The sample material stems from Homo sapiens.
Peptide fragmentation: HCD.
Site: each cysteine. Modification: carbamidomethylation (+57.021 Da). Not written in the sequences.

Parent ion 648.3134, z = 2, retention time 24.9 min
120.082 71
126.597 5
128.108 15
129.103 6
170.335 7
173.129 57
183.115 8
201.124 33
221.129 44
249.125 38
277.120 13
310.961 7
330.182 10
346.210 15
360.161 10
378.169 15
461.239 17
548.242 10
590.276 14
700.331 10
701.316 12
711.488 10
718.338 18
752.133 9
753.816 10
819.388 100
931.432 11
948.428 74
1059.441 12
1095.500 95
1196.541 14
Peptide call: VTFETQEDAQK
Confidence in the match: secure
Other contenders: -
Monoisotopic mass: 1294.6041 Da
Error: +6.3 ppm
Intensity explained: 86%
Precursor neutral mass: 1294.612 Da
Residues whose order the peaks leave open: A9-K11
Annotation:
120.082	imm(F)
129.103	y1-H2O
173.129	a2
183.115	b2-H2O
201.124	b2
221.129	internal-TF-CO
249.125	internal-TF
277.120	internal-FE
330.182	b3-H2O
346.210	y3
378.169	internal-TFE
461.239	y4
590.276	y5
700.331	y6-H2O
701.316	y6-NH3
718.338	y6
819.388	y7
948.428	y8
1095.500	y9
1196.541	y10